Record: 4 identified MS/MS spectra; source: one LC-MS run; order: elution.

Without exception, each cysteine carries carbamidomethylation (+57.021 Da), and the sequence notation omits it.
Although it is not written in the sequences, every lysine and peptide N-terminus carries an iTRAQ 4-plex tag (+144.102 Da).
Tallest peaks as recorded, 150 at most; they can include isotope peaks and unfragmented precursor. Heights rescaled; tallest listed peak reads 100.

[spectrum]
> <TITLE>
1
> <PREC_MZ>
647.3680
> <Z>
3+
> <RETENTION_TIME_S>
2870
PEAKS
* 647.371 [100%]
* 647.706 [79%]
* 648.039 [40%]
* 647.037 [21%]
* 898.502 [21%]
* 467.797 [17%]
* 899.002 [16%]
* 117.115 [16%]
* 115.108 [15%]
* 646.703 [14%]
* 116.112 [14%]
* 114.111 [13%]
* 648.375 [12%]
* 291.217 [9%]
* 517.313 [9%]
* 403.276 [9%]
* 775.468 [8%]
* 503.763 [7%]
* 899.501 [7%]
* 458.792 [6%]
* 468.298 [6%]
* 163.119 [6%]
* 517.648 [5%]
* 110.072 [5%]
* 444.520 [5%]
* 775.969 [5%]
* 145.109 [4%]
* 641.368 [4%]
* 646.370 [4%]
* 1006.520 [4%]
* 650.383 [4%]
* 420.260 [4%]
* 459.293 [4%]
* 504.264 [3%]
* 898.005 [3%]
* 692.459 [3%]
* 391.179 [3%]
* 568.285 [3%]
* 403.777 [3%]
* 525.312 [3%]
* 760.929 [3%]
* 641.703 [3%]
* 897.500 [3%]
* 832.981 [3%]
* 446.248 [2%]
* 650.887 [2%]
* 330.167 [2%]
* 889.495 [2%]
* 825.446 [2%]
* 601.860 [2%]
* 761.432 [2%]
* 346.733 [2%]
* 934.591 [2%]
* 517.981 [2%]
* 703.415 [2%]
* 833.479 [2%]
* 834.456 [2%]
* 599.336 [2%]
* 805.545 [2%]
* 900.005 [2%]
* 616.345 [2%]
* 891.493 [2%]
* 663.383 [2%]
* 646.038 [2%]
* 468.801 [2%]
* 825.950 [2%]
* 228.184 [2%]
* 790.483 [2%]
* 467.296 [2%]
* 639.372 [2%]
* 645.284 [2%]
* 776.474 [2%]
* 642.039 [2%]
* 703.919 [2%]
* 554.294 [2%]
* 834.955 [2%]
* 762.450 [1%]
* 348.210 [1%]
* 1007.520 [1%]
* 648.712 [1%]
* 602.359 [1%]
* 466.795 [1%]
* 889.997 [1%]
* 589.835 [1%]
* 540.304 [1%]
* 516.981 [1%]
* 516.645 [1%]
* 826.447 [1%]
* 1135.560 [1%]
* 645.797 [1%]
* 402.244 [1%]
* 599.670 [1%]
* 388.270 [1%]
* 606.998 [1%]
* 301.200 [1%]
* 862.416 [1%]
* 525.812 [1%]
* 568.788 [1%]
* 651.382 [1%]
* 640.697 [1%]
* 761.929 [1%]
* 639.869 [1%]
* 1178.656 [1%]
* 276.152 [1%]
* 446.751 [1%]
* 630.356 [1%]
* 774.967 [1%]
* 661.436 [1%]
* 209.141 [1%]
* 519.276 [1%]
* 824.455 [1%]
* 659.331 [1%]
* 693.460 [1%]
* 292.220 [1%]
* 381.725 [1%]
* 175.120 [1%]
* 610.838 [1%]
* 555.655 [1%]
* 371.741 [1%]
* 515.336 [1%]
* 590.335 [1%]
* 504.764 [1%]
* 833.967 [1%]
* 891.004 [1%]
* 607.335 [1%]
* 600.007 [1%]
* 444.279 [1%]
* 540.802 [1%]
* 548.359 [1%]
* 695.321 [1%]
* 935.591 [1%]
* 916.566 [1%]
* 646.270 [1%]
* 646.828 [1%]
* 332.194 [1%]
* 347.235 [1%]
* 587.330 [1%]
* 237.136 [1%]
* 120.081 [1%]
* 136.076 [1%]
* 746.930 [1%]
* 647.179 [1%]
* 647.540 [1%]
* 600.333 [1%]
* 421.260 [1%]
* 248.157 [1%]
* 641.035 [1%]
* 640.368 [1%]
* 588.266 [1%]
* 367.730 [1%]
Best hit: MDKVEDELKEK
Probability correct: 0.99
Next best: nothing close
Elemental formula: C73[13C]12H146N18[15N]4O26S; Intensity explained: 72%; Residues whose order the peaks leave open: none
What each peak is: 291.217 -> y1+ | 420.260 -> y2+ | 692.459 -> y3+ | 346.733 -> y3++ | 805.545 -> y4+ | 403.276 -> y4++ | 934.591 -> y5+ | 467.797 -> y5++ | 525.312 -> y6++ | 1178.656 -> y7+ | 589.835 -> y7++ | 639.372 -> y8++ | 775.468 -> y9++ | 517.313 -> y9+++ | 832.981 -> y10++ | 555.655 -> y10+++ | 276.152 -> b1+ | 391.179 -> b2+ | 663.383 -> b3+ | 332.194 -> b3++ | 762.450 -> b4+ | 381.725 -> b4++ | 891.493 -> b5+ | 446.248 -> b5++ | 1006.520 -> b6+ | 503.763 -> b6++ | 1135.560 -> b7+ | 568.285 -> b7++ | 760.929 -> b9++ | 825.446 -> b10++ | 458.792 -> y5-H2O++ | 630.356 -> y8-H2O++ | 248.157 -> a1+ | 641.368 -> prec-H2O+++ | 647.371 -> prec+++ | 515.336 -> internal ELK | 616.345 -> internal DKVE | 145.109 -> cleaved tag | 114.111 -> tag reporter | 115.108 -> tag reporter | 116.112 -> tag reporter | 117.115 -> tag reporter | 292.220 -> y1+ isotope | 347.235 -> y3++ isotope | 403.777 -> y4++ isotope | 421.260 -> y2+ isotope | 446.751 -> b5++ isotope | 459.293 -> y5-H2O++ isotope | 468.298 -> y5++ isotope | 468.801 -> y5++ 2nd isotope | 504.264 -> b6++ isotope | 504.764 -> b6++ 2nd isotope | 517.648 -> y9+++ isotope | 517.981 -> y9+++ 2nd isotope | 525.812 -> y6++ isotope | 568.788 -> b7++ isotope | 590.335 -> y7++ isotope | 639.869 -> y8++ isotope | 640.368 -> y8++ 2nd isotope | 641.703 -> prec-H2O+++ isotope | 642.039 -> prec-H2O+++ 2nd isotope | 647.706 -> prec+++ isotope | 648.039 -> prec+++ 2nd isotope | 648.375 -> prec+++ 3rd isotope | 693.460 -> y3+ isotope | 761.432 -> b9++ isotope | 761.929 -> b9++ 2nd isotope | 775.969 -> y9++ isotope | 776.474 -> y9++ 2nd isotope | 825.950 -> b10++ isotope | 826.447 -> b10++ 2nd isotope | 833.479 -> y10++ isotope | 935.591 -> y5+ isotope | 1007.520 -> b6+ isotope

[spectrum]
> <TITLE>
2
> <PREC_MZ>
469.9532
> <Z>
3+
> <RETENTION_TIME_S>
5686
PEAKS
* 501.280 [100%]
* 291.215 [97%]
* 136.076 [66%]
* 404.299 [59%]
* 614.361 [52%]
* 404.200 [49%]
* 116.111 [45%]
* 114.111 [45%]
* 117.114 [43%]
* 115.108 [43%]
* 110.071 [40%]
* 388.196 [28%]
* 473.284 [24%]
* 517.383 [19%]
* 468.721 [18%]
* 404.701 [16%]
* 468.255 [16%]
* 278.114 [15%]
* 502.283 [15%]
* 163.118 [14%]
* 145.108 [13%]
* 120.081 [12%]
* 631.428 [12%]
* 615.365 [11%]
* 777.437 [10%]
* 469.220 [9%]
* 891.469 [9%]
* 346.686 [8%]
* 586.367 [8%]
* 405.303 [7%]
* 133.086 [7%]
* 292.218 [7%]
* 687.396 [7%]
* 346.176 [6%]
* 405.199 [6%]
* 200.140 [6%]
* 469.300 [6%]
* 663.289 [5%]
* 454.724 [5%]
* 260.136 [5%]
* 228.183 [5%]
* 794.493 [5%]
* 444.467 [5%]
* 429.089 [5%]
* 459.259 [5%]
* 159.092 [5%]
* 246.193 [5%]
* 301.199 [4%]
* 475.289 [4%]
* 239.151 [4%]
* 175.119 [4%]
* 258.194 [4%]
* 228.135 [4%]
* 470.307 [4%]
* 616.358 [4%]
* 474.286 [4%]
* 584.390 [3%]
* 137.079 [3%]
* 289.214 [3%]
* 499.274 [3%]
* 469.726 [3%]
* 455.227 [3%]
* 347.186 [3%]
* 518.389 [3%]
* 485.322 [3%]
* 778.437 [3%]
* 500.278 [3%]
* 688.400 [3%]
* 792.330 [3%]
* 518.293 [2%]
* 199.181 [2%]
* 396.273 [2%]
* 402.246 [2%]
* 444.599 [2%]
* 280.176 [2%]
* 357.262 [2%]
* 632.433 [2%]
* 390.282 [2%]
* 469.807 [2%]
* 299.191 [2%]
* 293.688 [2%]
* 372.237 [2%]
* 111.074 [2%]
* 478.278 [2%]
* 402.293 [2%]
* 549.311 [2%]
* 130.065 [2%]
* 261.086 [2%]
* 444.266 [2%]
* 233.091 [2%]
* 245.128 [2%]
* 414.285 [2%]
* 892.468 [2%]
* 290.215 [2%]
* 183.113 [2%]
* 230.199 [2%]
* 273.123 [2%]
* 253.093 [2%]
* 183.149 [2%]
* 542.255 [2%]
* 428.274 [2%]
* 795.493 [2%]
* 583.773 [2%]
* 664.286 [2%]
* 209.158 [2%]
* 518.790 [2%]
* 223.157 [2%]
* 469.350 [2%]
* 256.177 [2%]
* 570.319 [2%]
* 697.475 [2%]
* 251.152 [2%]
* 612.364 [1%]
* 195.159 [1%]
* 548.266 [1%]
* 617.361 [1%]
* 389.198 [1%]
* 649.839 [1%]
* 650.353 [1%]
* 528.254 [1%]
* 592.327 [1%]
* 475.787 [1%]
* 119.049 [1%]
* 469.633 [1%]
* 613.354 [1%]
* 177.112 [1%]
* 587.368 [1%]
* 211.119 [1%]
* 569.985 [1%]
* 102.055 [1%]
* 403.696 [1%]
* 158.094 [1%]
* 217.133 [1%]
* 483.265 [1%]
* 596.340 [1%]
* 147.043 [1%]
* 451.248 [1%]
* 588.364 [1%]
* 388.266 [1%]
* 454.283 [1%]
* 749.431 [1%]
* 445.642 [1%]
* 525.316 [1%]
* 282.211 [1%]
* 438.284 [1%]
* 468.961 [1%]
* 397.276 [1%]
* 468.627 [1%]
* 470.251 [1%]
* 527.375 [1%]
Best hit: DQLIYNLLK
Probability correct: 0.99
Next best: nothing close
Elemental formula: C60[13C]6H110N14[15N]2O17; Intensity explained: 63%; Residues whose order the peaks leave open: none
What each peak is: 291.215 -> y1+ | 404.299 -> y2+ | 517.383 -> y3+ | 631.428 -> y4+ | 794.493 -> y5+ | 260.136 -> b1+ | 388.196 -> b2+ | 501.280 -> b3+ | 614.361 -> b4+ | 891.469 -> b6+ | 483.265 -> b3-H2O+ | 473.284 -> a3+ | 586.367 -> a4+ | 200.140 -> internal NL-CO | 228.135 -> internal NL | 278.114 -> internal YN | 136.076 -> immonium Y | 145.108 -> cleaved tag | 114.111 -> tag reporter | 115.108 -> tag reporter | 116.111 -> tag reporter | 117.114 -> tag reporter | 137.079 -> immonium Y isotope | 292.218 -> y1+ isotope | 389.198 -> b2+ isotope | 405.303 -> y2+ isotope | 474.286 -> a3+ isotope | 502.283 -> b3+ isotope | 518.389 -> y3+ isotope | 587.368 -> a4+ isotope | 615.365 -> b4+ isotope | 632.433 -> y4+ isotope | 795.493 -> y5+ isotope | 892.468 -> b6+ isotope

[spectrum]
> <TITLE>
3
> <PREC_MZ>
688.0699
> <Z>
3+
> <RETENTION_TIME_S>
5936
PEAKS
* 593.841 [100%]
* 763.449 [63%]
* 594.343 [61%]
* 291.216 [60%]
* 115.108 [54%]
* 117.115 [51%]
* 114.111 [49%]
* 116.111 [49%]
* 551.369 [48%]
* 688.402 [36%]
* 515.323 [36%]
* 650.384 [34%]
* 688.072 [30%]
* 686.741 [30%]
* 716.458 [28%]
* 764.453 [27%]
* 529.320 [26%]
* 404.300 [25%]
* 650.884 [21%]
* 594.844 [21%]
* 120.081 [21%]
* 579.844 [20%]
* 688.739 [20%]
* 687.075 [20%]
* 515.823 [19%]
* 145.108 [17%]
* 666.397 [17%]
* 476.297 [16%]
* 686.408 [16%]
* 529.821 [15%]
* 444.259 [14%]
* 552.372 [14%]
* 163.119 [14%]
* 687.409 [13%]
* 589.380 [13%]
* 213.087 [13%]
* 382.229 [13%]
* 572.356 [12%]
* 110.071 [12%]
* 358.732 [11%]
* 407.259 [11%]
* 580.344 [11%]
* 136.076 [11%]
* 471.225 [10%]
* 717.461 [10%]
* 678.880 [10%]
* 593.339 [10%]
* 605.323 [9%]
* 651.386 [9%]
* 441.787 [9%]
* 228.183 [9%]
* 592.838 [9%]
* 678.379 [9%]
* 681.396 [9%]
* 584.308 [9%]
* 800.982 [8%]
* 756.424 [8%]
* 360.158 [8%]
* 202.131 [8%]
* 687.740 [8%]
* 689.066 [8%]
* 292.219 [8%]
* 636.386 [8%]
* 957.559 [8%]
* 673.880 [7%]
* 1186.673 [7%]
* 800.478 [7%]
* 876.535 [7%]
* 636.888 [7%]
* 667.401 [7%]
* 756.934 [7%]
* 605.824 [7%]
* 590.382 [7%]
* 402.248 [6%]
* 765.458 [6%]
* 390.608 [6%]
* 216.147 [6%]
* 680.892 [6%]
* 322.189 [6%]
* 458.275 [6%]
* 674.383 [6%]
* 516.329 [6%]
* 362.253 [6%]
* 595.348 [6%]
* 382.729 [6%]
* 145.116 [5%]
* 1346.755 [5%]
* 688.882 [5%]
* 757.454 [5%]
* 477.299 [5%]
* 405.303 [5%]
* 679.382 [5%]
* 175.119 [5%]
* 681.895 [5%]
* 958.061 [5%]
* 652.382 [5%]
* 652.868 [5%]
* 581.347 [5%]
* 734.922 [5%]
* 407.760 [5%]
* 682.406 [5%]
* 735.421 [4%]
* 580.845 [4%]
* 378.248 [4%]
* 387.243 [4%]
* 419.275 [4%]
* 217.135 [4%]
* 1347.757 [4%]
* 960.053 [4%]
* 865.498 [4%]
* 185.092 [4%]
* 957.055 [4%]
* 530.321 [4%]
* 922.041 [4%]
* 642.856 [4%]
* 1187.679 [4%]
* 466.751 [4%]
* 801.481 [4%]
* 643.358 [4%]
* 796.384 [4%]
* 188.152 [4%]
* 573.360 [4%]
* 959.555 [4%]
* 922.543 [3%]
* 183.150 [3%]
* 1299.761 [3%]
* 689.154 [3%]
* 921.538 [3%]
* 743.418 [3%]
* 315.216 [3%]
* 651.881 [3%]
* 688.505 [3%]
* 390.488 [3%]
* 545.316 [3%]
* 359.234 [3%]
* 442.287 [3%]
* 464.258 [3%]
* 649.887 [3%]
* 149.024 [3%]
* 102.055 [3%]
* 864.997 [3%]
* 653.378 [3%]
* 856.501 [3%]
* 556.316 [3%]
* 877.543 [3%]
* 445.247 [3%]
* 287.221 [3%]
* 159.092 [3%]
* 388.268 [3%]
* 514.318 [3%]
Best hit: GIEKPPFELPDFIK
Probability correct: 0.99
Next best: nothing close
Elemental formula: C91[13C]9H156N19[15N]3O24; Intensity explained: 63%; Residues whose order the peaks leave open: P6-F7
What each peak is: 291.216 -> y1+ | 404.300 -> y2+ | 551.369 -> y3+ | 666.397 -> y4+ | 763.449 -> y5+ | 382.229 -> y5++ | 876.535 -> y6+ | 1346.755 -> y10+ | 673.880 -> y10++ | 202.131 -> b1+ | 315.216 -> b2+ | 444.259 -> b3+ | 716.458 -> b4+ | 358.732 -> b4++ | 407.259 -> b5++ | 529.320 -> b7++ | 1186.673 -> b8+ | 593.841 -> b8++ | 1299.761 -> b9+ | 650.384 -> b9++ | 756.424 -> b11++ | 865.498 -> y12-H2O++ | 287.221 -> a2+ | 688.072 -> prec+++ | 185.092 -> internal PD-CO | 213.087 -> internal PD | 360.158 -> internal PDF | 402.248 -> internal EK | 471.225 -> internal PPFE | 584.308 -> internal PPFEL | 102.055 -> immonium E | 120.081 -> immonium F | 114.111 -> tag reporter | 115.108 -> tag reporter | 116.111 -> tag reporter | 117.115 -> tag reporter | 292.219 -> y1+ isotope | 359.234 -> b4++ isotope | 382.729 -> y5++ isotope | 405.303 -> y2+ isotope | 407.760 -> b5++ isotope | 529.821 -> b7++ isotope | 530.321 -> b7++ 2nd isotope | 552.372 -> y3+ isotope | 594.343 -> b8++ isotope | 594.844 -> b8++ 2nd isotope | 595.348 -> b8++ 3rd isotope | 650.884 -> b9++ isotope | 651.386 -> b9++ 2nd isotope | 651.881 -> b9++ 3rd isotope | 667.401 -> y4+ isotope | 674.383 -> y10++ isotope | 688.402 -> prec+++ isotope | 688.739 -> prec+++ 2nd isotope | 717.461 -> b4+ isotope | 764.453 -> y5+ isotope | 765.458 -> y5+ 2nd isotope | 877.543 -> y6+ isotope | 1187.679 -> b8+ isotope | 1347.757 -> y10+ isotope

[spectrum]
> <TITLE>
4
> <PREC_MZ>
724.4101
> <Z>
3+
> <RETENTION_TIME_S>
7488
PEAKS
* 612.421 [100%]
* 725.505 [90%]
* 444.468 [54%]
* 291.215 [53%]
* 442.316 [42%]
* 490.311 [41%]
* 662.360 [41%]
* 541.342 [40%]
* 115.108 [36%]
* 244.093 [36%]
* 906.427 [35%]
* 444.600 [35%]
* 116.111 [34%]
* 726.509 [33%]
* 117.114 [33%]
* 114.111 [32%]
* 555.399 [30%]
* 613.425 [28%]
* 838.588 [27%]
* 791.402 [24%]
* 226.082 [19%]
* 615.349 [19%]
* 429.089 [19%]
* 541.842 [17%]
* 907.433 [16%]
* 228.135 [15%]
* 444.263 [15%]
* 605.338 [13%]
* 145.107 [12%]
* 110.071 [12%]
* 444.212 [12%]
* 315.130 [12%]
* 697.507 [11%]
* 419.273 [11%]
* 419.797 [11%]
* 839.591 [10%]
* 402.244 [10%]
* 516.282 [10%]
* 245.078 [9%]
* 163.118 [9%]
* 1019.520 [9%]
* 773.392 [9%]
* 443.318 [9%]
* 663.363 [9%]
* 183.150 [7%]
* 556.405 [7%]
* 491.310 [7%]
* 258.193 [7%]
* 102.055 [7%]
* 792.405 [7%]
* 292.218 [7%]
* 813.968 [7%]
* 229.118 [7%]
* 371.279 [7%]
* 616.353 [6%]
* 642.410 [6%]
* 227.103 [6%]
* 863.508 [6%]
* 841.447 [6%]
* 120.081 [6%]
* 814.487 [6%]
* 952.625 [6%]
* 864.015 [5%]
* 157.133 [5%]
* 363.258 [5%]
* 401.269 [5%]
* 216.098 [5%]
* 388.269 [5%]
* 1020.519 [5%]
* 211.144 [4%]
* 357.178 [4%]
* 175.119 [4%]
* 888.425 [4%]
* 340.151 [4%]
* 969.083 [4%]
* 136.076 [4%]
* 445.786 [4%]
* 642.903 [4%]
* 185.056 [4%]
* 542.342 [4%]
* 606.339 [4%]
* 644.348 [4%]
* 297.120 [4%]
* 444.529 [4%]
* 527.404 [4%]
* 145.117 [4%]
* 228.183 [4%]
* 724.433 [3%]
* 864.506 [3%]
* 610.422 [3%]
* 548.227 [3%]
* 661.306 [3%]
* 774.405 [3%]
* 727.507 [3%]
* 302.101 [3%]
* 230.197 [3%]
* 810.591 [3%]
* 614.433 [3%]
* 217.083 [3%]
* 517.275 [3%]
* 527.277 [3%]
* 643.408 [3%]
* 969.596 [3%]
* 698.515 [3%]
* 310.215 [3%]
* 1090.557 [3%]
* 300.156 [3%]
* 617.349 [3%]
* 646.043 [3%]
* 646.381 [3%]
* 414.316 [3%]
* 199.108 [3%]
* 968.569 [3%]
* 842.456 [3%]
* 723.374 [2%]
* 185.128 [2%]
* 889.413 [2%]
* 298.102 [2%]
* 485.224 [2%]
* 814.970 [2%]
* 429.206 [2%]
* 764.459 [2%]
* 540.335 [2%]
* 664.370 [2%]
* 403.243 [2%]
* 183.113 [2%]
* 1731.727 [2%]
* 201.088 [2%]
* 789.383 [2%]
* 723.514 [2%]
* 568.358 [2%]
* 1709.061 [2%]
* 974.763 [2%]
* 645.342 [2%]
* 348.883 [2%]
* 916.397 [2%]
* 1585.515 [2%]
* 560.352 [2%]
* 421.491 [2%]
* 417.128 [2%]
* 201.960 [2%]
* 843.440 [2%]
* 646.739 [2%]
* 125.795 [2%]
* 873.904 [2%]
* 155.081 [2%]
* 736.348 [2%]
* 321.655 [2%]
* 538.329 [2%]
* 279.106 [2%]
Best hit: ILAIGLINEALDEGDAQK
Probability correct: 0.99
Next best: nothing close
Elemental formula: C90[13C]6H163N23[15N]2O31; Intensity explained: 58%; Residues whose order the peaks leave open: none
What each peak is: 291.215 -> y1+ | 419.273 -> y2+ | 490.311 -> y3+ | 605.338 -> y4+ | 662.360 -> y5+ | 791.402 -> y6+ | 906.427 -> y7+ | 1019.520 -> y8+ | 1090.557 -> y9+ | 258.193 -> b1+ | 371.279 -> b2+ | 442.316 -> b3+ | 555.399 -> b4+ | 612.421 -> b5+ | 838.588 -> b7+ | 952.625 -> b8+ | 402.244 -> y2-NH3+ | 644.348 -> y5-H2O+ | 773.392 -> y6-H2O+ | 888.425 -> y7-H2O+ | 230.197 -> a1+ | 414.316 -> a3+ | 527.404 -> a4+ | 810.591 -> a7+ | 157.133 -> internal LA-CO | 185.128 -> internal LA | 201.088 -> internal EA | 216.098 -> internal NE-CO | 217.083 -> internal DE-CO | 226.082 -> internal NE-H2O | 228.135 -> internal IN | 229.118 -> internal LD | 244.093 -> internal NE | 245.078 -> internal DE | 297.120 -> internal NEA-H2O | 300.156 -> internal ALD | 302.101 -> internal DEG | 315.130 -> internal NEA | 357.178 -> internal INE | 417.128 -> internal DEGD | 102.055 -> immonium E | 114.111 -> tag reporter | 115.108 -> tag reporter | 116.111 -> tag reporter | 117.114 -> tag reporter | 292.218 -> y1+ isotope | 443.318 -> b3+ isotope | 491.310 -> y3+ isotope | 556.405 -> b4+ isotope | 606.339 -> y4+ isotope | 613.425 -> b5+ isotope | 614.433 -> b5+ 2nd isotope | 663.363 -> y5+ isotope | 664.370 -> y5+ 2nd isotope | 792.405 -> y6+ isotope | 839.591 -> b7+ isotope | 907.433 -> y7+ isotope | 1020.519 -> y8+ isotope

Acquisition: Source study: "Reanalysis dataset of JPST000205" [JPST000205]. The biological material was derived from Homo sapiens. Conditions of this sample: strain: HCT116; material: cells; health: colorectal cancer; itraq mix: metastatic clone (116, 117) vs non-metastatic parent clone (114, 115). Peptides were generated by digestion with trypsin. Tandem mass spectra were obtained on LTQ Orbitrap Velos.